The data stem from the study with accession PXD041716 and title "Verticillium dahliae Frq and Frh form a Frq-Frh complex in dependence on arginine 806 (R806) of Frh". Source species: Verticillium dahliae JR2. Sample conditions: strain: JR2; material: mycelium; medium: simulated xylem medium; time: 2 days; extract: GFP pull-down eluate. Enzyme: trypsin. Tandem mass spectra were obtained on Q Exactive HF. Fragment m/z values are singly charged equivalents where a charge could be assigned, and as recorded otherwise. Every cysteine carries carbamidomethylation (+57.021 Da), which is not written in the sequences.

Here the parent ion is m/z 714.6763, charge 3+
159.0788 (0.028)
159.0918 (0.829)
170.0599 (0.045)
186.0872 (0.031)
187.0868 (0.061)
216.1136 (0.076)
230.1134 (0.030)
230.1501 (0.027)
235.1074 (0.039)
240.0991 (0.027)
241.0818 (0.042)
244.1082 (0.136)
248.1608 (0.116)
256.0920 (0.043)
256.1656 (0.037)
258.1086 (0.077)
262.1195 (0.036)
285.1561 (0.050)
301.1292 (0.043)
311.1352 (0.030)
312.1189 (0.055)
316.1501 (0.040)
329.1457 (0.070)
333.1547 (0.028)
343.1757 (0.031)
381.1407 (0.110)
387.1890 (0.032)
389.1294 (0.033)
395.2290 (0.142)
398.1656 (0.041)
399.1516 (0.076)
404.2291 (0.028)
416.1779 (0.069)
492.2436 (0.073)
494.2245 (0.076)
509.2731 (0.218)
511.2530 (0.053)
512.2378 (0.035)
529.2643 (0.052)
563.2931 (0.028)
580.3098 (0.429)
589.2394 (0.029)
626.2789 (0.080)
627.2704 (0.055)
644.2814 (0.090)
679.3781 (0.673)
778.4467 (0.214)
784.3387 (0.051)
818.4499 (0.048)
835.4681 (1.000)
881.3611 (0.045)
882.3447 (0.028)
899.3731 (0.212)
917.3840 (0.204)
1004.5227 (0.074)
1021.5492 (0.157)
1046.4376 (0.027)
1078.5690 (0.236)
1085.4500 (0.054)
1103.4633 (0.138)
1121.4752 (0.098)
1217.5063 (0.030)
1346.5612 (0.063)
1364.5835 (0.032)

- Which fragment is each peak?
  y2 +TK at 248.1608 | y3 +F at 395.2290 | y4 +N at 509.2731 | y5 +A at 580.3098 | y6 +V at 679.3781 | y7 +V at 778.4467 | y8 +G at 835.4681 | y9 +W at 1021.5492 | y10 +G at 1078.5690 | b2 +QE at 258.1086 | b3 +A at 329.1457 | b4 +S at 416.1779 | b5 +L at 529.2643 | b9 at 917.3840 | b11 +FG at 1121.4752 | b13 +WG at 1364.5835 | y2-H2O at 230.1501 | y4-NH3 at 492.2436 | y9-NH3 at 1004.5227 | b2-H2O at 240.0991 | b2-NH3 at 241.0818 | b3-H2O at 311.1352 | b3-NH3 at 312.1189 | b4-H2O at 398.1656 | b4-NH3 at 399.1516 | b5-H2O at 511.2530 | b5-NH3 at 512.2378 | b6-H2O at 626.2789 | b9-H2O at 899.3731 | b10-H2O at 1046.4376 | b11-H2O at 1103.4633 | b13-H2O at 1346.5612 | a2 at 230.1134 | int(AN) at 186.0872 | int(GW-CO) at 216.1136 | int(GW) at 244.1082 | int(GVV) at 256.1656 | int(NF) at 262.1195 | int(VAN) at 285.1561 | int(GWG) at 301.1292 | int(SLD) at 316.1501 | int(ANF) at 333.1547 | int(WGV) at 343.1757 | int(ASLD) at 387.1890 | int(DGTD) at 389.1294 | imm(W) at 159.0918

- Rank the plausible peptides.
  QEASLDGTDFGWGVVANFTK, probability 99%

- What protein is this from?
  ATP-dependent RNA helicase DOB1 (BJF96_g3877, A0AA44WN79), residues 710 to 729; number of other genes with the same peptide: 1.

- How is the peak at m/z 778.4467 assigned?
  The ion y7 gives the peak at m/z 778.4467; it corresponds to the last 7 residues (VVANFTK), charge 1+.